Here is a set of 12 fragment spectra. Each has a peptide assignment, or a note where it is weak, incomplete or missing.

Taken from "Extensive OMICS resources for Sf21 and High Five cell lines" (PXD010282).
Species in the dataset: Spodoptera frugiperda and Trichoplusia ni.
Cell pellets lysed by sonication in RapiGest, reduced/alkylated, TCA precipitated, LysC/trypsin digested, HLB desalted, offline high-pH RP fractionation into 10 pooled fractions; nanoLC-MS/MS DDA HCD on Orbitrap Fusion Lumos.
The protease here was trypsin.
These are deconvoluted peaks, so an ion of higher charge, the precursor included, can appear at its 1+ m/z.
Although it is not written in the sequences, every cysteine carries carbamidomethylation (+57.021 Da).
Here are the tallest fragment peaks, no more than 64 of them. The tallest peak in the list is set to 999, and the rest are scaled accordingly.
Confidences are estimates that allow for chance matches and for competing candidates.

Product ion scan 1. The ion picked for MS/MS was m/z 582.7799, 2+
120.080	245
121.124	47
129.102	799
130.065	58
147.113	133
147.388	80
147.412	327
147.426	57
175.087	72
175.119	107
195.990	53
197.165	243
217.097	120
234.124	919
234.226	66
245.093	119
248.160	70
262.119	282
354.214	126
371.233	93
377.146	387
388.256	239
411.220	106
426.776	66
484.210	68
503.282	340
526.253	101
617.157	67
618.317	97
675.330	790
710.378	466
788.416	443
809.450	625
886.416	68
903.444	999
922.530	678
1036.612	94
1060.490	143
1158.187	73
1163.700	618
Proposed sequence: NFDIGDN(deam)QLK, 99%
Theoretical neutral mass: 1163.5459 Da; Bonds covered: 6 of 9; Protein match: Leucine-rich repeat-containing protein 47-like (LOC113495731, A0A7E5VQ37)
Fragment ions:
| m/z | ion |
|---|---|
| 903.444 | y8 |
| 234.124 | a2 |
| 129.102 | y1-H2O |
| 675.330 | y6 |
| 788.416 | y7 |
| 377.146 | b3 |
| 503.282 | y4 |
| 262.119 | b2 |
| 120.080 | Imm-F |
| 388.256 | y3 |
| 147.113 | y1 |
| 245.093 | b2-NH3 |
| 371.233 | y3-NH3 |
| 886.416 | y8-NH3 |

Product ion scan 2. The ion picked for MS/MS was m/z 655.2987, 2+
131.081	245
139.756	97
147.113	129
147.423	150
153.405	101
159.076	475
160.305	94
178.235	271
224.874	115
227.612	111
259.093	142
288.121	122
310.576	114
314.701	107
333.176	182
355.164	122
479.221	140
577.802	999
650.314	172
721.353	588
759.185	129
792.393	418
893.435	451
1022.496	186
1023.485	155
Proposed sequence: SAEETAAW(diox)VGEK, 90%
Theoretical neutral mass: 1308.5834 Da; Bonds covered: 8 of 11; Protein match: Spectrin beta chain, non-erythrocytic 1 isoform X1 (LOC113507246, A0A7E5WZP3)
Fragment ions:
| m/z | ion |
|---|---|
| 721.353 | y6 |
| 159.076 | b2 |
| 893.435 | y8 |
| 792.393 | y7 |
| 131.081 | a2 |
| 1022.496 | y9 |
| 333.176 | y3 |
| 650.314 | y5 |
| 259.093 | EE internal |
| 147.113 | y1 |
| 288.121 | b3 |

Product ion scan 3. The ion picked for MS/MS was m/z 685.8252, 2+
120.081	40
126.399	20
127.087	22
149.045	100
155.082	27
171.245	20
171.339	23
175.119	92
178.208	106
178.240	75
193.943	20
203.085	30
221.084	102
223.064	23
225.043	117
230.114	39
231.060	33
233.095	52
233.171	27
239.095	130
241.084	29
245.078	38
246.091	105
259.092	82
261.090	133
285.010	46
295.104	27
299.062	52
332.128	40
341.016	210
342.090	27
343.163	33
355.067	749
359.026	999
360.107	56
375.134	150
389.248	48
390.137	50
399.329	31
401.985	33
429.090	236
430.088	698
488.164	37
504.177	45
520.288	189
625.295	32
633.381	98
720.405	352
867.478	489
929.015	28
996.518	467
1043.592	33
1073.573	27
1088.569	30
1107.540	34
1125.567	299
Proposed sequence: (carb)-AMEEFSIMTLR, 85%
Theoretical neutral mass: 1369.6370 Da; Bonds covered: 8 of 10; Protein match: NFX1-type zinc finger-containing protein 1-like (LOC113498514, A0A7E5W1E6)
Fragment ions:
| m/z | ion |
|---|---|
| 867.478 | y7 |
| 996.518 | y8 |
| 720.405 | y6 |
| 1125.567 | y9 |
| 520.288 | y4 |
| 375.134 | b3 |
| 246.091 | b2 |
| 633.381 | y5 |
| 175.119 | y1 |
| 389.248 | y3 |
| 504.177 | b4 |
| 120.081 | Imm-F |
| 1107.540 | y9-H2O |

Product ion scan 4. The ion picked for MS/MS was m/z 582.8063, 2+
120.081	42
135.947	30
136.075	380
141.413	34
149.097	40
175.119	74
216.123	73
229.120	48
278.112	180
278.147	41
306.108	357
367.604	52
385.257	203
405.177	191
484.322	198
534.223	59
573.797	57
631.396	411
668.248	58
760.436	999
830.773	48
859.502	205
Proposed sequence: (fo)-NYVEFVPLR, 90%
Theoretical neutral mass: 1163.5975 Da; Bonds covered: 6 of 8; Protein match: H(+)-transporting two-sector ATPase (LOC113496116, A0A7E5VRS4)
Fragment ions:
| m/z | ion |
|---|---|
| 760.436 | y6 |
| 631.396 | y5 |
| 136.075 | Imm-Y |
| 306.108 | b2 |
| 859.502 | y7 |
| 385.257 | y3 |
| 484.322 | y4 |
| 405.177 | b3 |
| 278.112 | a2 |
| 175.119 | y1 |
| 534.223 | b4 |
| 573.797 | parent-H2O^2+ |
| 229.120 | VE internal |
| 120.081 | Imm-F |

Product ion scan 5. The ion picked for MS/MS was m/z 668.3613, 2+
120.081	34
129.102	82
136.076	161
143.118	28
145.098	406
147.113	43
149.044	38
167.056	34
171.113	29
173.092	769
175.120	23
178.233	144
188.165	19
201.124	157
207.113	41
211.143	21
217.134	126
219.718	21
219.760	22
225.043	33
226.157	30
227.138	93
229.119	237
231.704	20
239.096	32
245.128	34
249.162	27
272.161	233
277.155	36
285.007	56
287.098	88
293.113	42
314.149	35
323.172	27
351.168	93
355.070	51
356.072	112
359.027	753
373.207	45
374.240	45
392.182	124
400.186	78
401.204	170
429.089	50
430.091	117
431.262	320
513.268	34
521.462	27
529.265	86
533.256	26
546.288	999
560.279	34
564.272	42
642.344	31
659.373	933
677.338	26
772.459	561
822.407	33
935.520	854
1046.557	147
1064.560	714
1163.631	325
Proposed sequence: TAVEYLLN(deam)GNLK, 99%
Theoretical neutral mass: 1334.7082 Da; Bonds covered: 9 of 11; Protein match: Uncharacterized protein LOC113505527 isoform X1 (LOC113505527, A0A7E5WTF1)
Fragment ions:
| m/z | ion |
|---|---|
| 546.288 | y5 |
| 659.373 | y6 |
| 935.520 | y8 |
| 173.092 | b2 |
| 1064.560 | y9 |
| 772.459 | y7 |
| 145.098 | a2 |
| 1163.631 | y10 |
| 431.262 | y4 |
| 229.119 | VE internal |
| 272.161 | b3 |
| 401.204 | b4 |
| 136.076 | Imm-Y |
| 201.124 | VE-CO internal |
| 1046.557 | y9-H2O |
| 392.182 | VEY internal |
| 287.098 | N(deam)GN internal |
| 529.265 | y5-NH3 |
| 129.102 | y1-H2O |
| 400.186 | LN(deam)GN internal |
| 374.240 | y3 |
| 373.207 | a4 |
| 147.113 | y1 |
| 293.113 | EY internal |
| 564.272 | b5 |
| 277.155 | YL internal |
| 642.344 | y6-NH3 |
| 171.113 | AV internal |
| 143.118 | AV-CO internal |
| 249.162 | YL-CO internal |

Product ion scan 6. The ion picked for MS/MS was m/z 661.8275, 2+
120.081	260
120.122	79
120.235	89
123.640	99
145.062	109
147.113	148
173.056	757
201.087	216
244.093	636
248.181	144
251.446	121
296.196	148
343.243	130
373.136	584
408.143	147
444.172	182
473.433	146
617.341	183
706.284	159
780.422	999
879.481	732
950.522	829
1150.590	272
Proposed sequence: (carb)-EAEAVYEDLLK, 90%
Theoretical neutral mass: 1321.6402 Da; Bonds covered: 6 of 10; Protein match: N-alpha-acetyltransferase 15, NatA auxiliary subunit-like isoform X1 (LOC113500141, A0A7E5W8V7)
Fragment ions:
| m/z | ion |
|---|---|
| 780.422 | y6 |
| 950.522 | y8 |
| 173.056 | b1 |
| 879.481 | y7 |
| 244.093 | b2 |
| 373.136 | b3 |
| 1150.590 | y10 |
| 201.087 | AE internal |
| 444.172 | b4 |
| 147.113 | y1 |
| 408.143 | YED internal |
| 145.062 | a1 |

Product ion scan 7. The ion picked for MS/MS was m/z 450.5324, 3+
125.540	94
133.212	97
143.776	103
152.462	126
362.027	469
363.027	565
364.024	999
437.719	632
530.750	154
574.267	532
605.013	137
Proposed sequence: DSSADNRPGGW(diox)R, 35%
Fragment ions:
| m/z | ion |
|---|---|
| 437.719 | y7^2+ |
| 574.267 | y10^2+ |
| 530.750 | y9^2+ |

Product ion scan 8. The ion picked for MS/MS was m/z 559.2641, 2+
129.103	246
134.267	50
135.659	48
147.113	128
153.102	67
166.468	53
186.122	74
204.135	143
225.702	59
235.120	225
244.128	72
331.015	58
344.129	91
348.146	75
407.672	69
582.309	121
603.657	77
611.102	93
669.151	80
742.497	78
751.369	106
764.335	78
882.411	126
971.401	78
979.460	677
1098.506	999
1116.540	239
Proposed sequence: HPMDLSTMGK at M+1, 99%
Theoretical neutral mass: 1115.5104 Da; Bonds covered: 5 of 9
Fragment ions:
| m/z | ion |
|---|---|
| 979.460 | y9 |
| 129.103 | y1-H2O |
| 235.120 | b2 |
| 204.135 | y2 |
| 147.113 | y1 |
| 882.411 | y8 |
| 751.369 | y7 |
| 344.129 | PMD internal |
| 764.335 | b7-H2O |
| 348.146 | b3-H2O |
| 186.122 | y2-H2O |

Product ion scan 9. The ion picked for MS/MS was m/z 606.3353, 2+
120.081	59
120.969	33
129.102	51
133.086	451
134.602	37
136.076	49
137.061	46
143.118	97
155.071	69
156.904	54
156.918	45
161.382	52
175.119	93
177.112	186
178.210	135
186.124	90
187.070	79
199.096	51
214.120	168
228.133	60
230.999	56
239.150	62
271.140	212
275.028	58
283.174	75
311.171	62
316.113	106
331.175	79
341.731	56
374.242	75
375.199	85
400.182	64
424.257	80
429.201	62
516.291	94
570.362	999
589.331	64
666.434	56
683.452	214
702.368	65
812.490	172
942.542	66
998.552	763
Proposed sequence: (carb)-GIGEELPVNLK, 80%
Fragment ions:
| m/z | ion |
|---|---|
| 570.362 | y5 |
| 998.552 | y9 |
| 683.452 | y6 |
| 271.140 | b3 |
| 812.490 | y7 |
| 214.120 | b2 |
| 316.113 | GEE internal |
| 186.124 | a2 |
| 424.257 | LPVN internal |
| 187.070 | GE internal |
| 374.242 | y3 |
| 400.182 | b4 |
| 311.171 | PVN internal |
| 429.201 | IGEE internal |
| 228.133 | NL internal |
| 129.102 | y1-H2O |

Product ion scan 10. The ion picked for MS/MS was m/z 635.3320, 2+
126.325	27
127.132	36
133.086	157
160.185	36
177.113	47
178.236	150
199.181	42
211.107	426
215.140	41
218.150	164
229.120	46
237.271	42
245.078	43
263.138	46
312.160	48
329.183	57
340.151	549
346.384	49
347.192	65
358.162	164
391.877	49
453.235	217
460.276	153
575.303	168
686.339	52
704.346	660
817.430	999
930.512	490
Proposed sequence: IN(-nh3)EIIEDLEAK, 75%
Fragment ions:
| m/z | ion |
|---|---|
| 817.430 | y7 |
| 704.346 | y6 |
| 340.151 | b3 |
| 930.512 | y8 |
| 211.107 | b2 |
| 453.235 | b4 |
| 575.303 | y5 |
| 218.150 | y2 |
| 358.162 | IED internal |
| 460.276 | y4 |
| 347.192 | y3 |
| 329.183 | y3-H2O |
| 686.339 | y6-H2O |
| 245.078 | ED internal |

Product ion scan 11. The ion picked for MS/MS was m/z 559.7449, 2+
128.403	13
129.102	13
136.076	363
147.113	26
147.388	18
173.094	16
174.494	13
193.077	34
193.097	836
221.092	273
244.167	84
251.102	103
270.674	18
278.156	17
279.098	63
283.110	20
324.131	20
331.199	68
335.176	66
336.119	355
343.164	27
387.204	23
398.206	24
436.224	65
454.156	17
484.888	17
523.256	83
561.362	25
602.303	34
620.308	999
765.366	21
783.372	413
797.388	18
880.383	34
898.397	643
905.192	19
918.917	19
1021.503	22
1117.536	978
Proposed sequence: GYDYPSTGMK, 99%
Theoretical neutral mass: 1117.4750 Da; Bonds covered: 8 of 9
Fragment ions:
| m/z | ion |
|---|---|
| 620.308 | y6 |
| 193.097 | a2 |
| 898.397 | y8 |
| 783.372 | y7 |
| 136.076 | Imm-Y |
| 336.119 | b3 |
| 221.092 | b2 |
| 251.102 | YD-CO internal |
| 523.256 | y5 |
| 335.176 | y3 |
| 436.224 | y4 |
| 279.098 | YD internal |
| 602.303 | y6-H2O |
| 880.383 | y8-H2O |
| 343.164 | PSTG internal |
| 147.113 | y1 |
| 765.366 | y7-H2O |
| 278.156 | y2 |
| 129.102 | y1-H2O |

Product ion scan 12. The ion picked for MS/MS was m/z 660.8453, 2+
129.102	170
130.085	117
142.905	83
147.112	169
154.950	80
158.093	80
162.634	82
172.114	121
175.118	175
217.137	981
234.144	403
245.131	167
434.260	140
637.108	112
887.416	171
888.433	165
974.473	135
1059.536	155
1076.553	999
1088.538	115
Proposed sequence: MIEEIRN(deam)SLSK, 98%
Theoretical neutral mass: 1319.6755 Da; Bonds covered: 4 of 10; Protein match: Ribosome assembly factor mrt4 (LOC113496324, A0A7E5VSL1)
Fragment ions:
| m/z | ion |
|---|---|
| 1076.553 | y9 |
| 217.137 | a2 |
| 234.144 | y2 |
| 129.102 | y1-H2O |
| 147.112 | y1 |
| 245.131 | b2 |
| 1059.536 | y9-NH3 |
| 434.260 | y4 |
| 130.085 | y1-NH3 |